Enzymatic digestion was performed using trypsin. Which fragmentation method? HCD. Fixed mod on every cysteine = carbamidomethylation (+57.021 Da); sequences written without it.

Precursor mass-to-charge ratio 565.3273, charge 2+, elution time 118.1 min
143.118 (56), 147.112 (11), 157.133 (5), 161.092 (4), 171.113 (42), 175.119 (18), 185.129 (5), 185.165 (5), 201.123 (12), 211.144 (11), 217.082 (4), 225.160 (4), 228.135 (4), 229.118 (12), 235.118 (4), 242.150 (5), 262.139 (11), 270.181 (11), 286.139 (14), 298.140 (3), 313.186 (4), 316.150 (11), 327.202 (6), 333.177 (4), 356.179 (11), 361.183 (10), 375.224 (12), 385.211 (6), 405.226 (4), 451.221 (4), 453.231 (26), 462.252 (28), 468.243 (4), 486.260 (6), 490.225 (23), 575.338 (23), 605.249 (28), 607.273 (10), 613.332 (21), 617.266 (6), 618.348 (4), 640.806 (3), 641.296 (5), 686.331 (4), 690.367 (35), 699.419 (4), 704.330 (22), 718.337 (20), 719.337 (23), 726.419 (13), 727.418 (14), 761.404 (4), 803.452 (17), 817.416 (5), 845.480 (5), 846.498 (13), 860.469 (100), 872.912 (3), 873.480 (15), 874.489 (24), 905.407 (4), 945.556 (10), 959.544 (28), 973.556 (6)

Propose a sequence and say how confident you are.
1) GLVGIDISLDK - 99%

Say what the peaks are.
y1 = 147.112; y2 = 262.139; y3 = 375.224; y4 = 462.252; y5 = 575.338; y6 = 690.367; y7 = 803.452; y8 = 860.469; y9 = 959.544; b2 = 171.113; b3 = 270.181; b4 = 327.202; a2 = 143.118; internal IS = 201.123; internal ID = 229.118; internal GID = 286.139; internal DIS-H2O = 298.140; internal DIS = 316.150